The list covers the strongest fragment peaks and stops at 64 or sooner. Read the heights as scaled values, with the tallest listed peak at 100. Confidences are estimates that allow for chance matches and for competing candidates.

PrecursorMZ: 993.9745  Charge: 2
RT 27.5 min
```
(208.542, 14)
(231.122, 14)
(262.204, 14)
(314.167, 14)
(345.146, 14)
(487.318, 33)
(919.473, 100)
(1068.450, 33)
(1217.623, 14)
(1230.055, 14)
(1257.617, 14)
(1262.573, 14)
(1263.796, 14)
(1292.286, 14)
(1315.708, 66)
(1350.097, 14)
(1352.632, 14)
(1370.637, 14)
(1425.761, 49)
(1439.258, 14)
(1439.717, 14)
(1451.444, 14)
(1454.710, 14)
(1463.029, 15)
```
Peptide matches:
1. EAIFSNDYQPVDLANYK: 60%
Peak identities:
919.473	y8
314.167	b3
1068.450	b9

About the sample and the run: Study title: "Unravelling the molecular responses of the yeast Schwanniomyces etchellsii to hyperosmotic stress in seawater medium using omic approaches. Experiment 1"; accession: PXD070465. Recorded for this sample: organism: Schwanniomyces etchellsii; strain: CECT 11406; material: yeast cells. Protease used: trypsin. MS/MS acquired on TripleTOF 6600+.